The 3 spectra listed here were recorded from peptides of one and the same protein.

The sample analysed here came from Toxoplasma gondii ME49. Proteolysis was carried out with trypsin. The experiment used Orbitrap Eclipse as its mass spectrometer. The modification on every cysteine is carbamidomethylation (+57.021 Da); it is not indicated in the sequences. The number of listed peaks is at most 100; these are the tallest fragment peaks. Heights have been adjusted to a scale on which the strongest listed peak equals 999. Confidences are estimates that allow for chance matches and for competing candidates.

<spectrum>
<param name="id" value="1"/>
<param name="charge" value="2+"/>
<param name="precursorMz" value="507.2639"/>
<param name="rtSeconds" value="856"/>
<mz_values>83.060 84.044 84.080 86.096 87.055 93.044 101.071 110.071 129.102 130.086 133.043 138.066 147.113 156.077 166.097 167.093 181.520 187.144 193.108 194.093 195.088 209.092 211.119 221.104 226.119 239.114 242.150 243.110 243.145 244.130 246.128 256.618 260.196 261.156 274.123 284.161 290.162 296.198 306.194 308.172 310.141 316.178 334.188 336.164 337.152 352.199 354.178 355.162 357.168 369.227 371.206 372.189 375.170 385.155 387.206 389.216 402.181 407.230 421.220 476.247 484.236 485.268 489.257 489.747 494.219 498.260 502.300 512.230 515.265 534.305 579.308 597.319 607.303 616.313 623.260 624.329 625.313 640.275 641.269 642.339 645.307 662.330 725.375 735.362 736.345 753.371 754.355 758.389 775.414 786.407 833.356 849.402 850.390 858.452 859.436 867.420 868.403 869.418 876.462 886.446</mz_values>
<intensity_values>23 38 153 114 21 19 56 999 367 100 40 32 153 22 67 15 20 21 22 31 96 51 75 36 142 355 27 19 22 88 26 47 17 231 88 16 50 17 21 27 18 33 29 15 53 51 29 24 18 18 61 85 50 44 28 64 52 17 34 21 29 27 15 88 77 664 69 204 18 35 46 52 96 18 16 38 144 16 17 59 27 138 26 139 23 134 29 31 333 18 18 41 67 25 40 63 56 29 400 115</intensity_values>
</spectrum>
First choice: HTLCLQNK
Reliability: 99%
Explained peaks:
* 84.044 = imm Q-NH3
* 84.080 = imm K-NH3
* 86.096 = imm L/I
* 87.055 = imm N
* 101.071 = imm Q
* 110.071 = imm H
* 129.102 = y1-H2O
* 130.086 = y1-NH3
* 133.043 = imm C(cam)
* 147.113 = y1
* 211.119 = a2
* 221.104 = b2-H2O
* 239.114 = b2
* 242.150 = int(LQ)
* 243.110 = int(QN)
* 243.145 = y2-H2O
* 244.130 = y2-NH3
* 246.128 = int(LC-CO)
* 256.618 = b4^2
* 261.156 = y2
* 274.123 = int(LC)
* 334.188 = b3-H2O
* 352.199 = b3
* 371.206 = y3-H2O
* 372.189 = y3-NH3
* 375.170 = int(TLC)
* 387.206 = int(LCL)
* 389.216 = y3
* 402.181 = int(CLQ)
* 484.236 = a4
* 485.268 = y4-NH3
* 494.219 = b4-H2O
* 498.260 = prec-H2O^2
* 502.300 = y4
* 512.230 = b4
* 515.265 = int(LCLQ)
* 597.319 = a5
* 607.303 = b5-H2O
* 625.313 = b5
* 645.307 = y5-NH3
* 662.330 = y5
* 725.375 = a6
* 735.362 = b6-H2O
* 736.345 = b6-NH3
* 753.371 = b6
* 758.389 = y6-NH3
* 775.414 = y6
* 849.402 = b7-H2O
* 850.390 = b7-NH3
* 858.452 = y7-H2O
* 859.436 = y7-NH3
* 867.420 = b7
* 876.462 = y7

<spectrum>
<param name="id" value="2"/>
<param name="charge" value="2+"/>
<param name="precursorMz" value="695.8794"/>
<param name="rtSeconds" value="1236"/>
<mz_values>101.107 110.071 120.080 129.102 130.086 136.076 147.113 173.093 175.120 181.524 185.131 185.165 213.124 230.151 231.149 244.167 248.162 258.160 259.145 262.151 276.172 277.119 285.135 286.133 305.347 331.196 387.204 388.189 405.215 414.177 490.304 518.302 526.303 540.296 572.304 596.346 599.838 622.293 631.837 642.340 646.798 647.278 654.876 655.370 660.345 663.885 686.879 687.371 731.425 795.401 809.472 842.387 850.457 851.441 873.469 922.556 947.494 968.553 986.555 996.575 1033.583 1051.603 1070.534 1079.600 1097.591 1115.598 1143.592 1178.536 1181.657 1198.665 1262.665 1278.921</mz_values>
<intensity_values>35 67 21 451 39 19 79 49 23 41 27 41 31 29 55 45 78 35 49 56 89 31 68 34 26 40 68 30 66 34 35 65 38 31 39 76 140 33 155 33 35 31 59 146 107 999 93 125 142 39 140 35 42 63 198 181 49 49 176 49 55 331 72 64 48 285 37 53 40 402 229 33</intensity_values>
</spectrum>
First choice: KFELGRPPAM[Oxidation]TK
Reliability: 99%
Explained peaks:
* 101.107 = a1
* 120.080 = imm F
* 129.102 = y1-H2O
* 130.086 = y1-NH3
* 147.113 = y1
* 230.151 = y2-H2O
* 248.162 = y2
* 258.160 = b2-H2O
* 259.145 = b2-NH3
* 276.172 = b2
* 387.204 = b3-H2O
* 388.189 = b3-NH3
* 405.215 = b3
* 490.304 = a4
* 518.302 = b4
* 572.304 = b10^2
* 596.346 = y6-CH4SO
* 599.838 = y11-CH4SO^2
* 631.837 = y11^2
* 642.340 = y6-H2O
* 660.345 = y6
* 663.885 = prec-CH4SO^2
* 686.879 = prec-H2O^2
* 687.371 = prec-NH3^2
* 731.425 = b6
* 809.472 = y8-CH4SO
* 873.469 = y8
* 922.556 = y9-CH4SO
* 968.553 = y9-H2O
* 986.555 = y9
* 996.575 = b9
* 1051.603 = y10-CH4SO
* 1079.600 = b10-CH4SO
* 1097.591 = y10-H2O
* 1115.598 = y10
* 1143.592 = b10
* 1198.665 = y11-CH4SO
* 1262.665 = y11

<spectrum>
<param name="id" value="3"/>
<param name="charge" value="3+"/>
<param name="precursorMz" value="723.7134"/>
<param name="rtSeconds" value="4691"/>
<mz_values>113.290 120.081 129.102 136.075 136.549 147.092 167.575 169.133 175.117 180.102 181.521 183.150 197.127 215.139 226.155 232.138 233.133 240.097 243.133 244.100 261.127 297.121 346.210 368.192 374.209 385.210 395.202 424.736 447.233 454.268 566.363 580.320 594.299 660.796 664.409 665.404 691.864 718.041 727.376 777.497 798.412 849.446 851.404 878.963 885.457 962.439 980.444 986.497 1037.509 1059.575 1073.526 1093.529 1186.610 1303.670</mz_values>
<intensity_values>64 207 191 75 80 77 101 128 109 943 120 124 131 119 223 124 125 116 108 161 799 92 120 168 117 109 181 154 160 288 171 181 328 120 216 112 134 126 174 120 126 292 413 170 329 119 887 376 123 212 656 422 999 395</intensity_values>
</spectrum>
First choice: QQGVPKLDPLLEEQFNTGR
Reliability: 99%
Explained peaks:
* 120.081 = imm F
* 175.117 = y1
* 232.138 = y2
* 240.097 = b2-NH3
* 297.121 = b3-NH3
* 395.202 = b4-H2O
* 424.736 = b8-H2O^2
* 447.233 = y4
* 454.268 = int(PKLD)
* 594.299 = y5
* 718.041 = prec-NH3^3
* 849.446 = b8-NH3
* 851.404 = y7
* 878.963 = y15^2
* 962.439 = y8-H2O
* 980.444 = y8
* 1059.575 = b10-NH3
* 1093.529 = y9
* 1303.670 = y11
Looks chimeric with: LM[Oxidation]LSTSAFSFQAK [z=2] - b2 261.127, y3 346.210, b3 374.209, y6 727.376, y7 798.412, y9 986.497, y10 1073.526, y11 1186.610

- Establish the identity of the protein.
  40S ribosomal protein S8 (RPS8, A0A125YN52).

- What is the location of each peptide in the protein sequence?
  KFELGRPPAMTK (26-37), HTLCLQNK (139-146), QQGVPKLDPLLEEQFNTGR (149-167).

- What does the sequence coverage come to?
  39/205 residues (19%).